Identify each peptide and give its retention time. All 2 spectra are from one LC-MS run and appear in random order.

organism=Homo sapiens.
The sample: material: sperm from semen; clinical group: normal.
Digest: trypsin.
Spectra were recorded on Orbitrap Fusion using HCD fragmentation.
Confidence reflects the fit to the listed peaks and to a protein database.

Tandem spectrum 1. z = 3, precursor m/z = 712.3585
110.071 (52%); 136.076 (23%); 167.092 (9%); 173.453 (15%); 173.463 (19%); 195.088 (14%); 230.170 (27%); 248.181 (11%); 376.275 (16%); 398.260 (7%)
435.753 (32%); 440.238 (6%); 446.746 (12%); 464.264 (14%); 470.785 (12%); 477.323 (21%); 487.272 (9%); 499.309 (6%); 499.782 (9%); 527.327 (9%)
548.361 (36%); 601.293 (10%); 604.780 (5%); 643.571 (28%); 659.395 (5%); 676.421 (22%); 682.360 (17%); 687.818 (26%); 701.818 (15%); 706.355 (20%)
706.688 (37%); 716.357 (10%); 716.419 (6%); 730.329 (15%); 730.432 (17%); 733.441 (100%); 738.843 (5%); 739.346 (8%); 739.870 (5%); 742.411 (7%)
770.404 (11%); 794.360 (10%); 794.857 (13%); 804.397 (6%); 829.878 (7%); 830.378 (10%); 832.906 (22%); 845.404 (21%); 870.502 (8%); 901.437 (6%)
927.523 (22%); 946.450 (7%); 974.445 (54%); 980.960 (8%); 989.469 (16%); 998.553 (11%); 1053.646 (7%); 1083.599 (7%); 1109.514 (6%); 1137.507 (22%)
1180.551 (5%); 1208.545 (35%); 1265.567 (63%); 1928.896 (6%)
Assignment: [+229.1629]-PATGC[+57.0215]EEYAGHGQATK[+229.1629], 99%
Fragment ions: 110.07 imm. H, 136.08 imm. Y, 167.09 internal GH-CO, 195.09 internal GH, 230.17 tag ion, 376.28 y1+, 398.26 b2+, 435.75 y6++, 464.26 y7++, 477.32 y2+, 499.31 b3+, 499.78 y8++, 548.36 y3+, 659.40 y4-NH3+, 676.42 y4+, 701.82 b11++, 706.36 precursor-H2O+++, 706.69 precursor-NH3+++, 716.36 b5+, 716.42 y5-NH3+, 730.33 b12++, 733.44 y5+, 794.36 b13++, 794.86 b13++ iso1, 829.88 b14++, 830.38 b14++ iso1, 845.40 b6+, 870.50 y6+, 927.52 y7+, 946.45 a7+, 974.45 b7+, 998.55 y8+, 1109.51 a8+, 1137.51 b8+, 1180.55 a9+, 1208.55 b9+, 1265.57 b10+
Recorded at 13.7 min

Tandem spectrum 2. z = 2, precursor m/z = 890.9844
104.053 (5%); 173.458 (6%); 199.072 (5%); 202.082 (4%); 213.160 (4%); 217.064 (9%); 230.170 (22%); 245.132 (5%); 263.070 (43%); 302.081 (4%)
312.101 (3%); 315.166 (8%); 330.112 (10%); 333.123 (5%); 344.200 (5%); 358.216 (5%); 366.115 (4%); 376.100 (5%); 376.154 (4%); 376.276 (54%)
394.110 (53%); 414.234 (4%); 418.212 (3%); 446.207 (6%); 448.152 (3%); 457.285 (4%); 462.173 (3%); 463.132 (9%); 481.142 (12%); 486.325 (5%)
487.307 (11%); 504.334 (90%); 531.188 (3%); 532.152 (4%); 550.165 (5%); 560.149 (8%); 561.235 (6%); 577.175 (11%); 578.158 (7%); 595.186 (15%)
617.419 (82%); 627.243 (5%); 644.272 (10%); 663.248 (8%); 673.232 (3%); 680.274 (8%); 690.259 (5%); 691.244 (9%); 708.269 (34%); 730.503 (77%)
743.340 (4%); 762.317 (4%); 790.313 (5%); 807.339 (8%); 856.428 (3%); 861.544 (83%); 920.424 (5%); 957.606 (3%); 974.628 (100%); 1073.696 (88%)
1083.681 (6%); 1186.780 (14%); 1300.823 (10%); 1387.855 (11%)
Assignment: M[+15.9949]DMSNIVLMLIQK[+229.1629], 98%
Fragment ions: 104.05 imm. M, 199.07 b2-CH4SO+, 202.08 internal SN, 213.16 internal IV, 230.17 tag ion, 245.13 internal LM, 263.07 b2+, 315.17 internal SNI, 330.11 b3-CH4SO+, 333.12 internal MSN, 344.20 internal VLM, 358.22 internal LML, 366.12 a3+, 376.10 b3-H2O+, 376.28 y1+, 394.11 b3+, 414.23 internal SNIV, 446.21 internal MSNI, 448.15 internal DMSN, 457.29 internal IVLM, 463.13 b4-H2O+, 481.14 b4+, 486.33 y2-H2O+, 487.31 y2-NH3+, 504.33 y2+, 531.19 b5-CH4SO+, 577.18 b5-H2O+, 578.16 b5-NH3+, 595.19 b5+, 617.42 y3+, 644.27 b6-CH4SO+, 680.27 a6+, 690.26 b6-H2O+, 691.24 b6-NH3+, 708.27 b6+, 730.50 y4+, 743.34 b7-CH4SO+, 790.31 b7-NH3+, 807.34 b7+, 856.43 b8-CH4SO+, 861.54 y5+, 920.42 b8+, 957.61 y6-NH3+, 974.63 y6+, 1073.70 y7+, 1186.78 y8+, 1300.82 y9+, 1387.86 y10+
Recorded at 36.7 min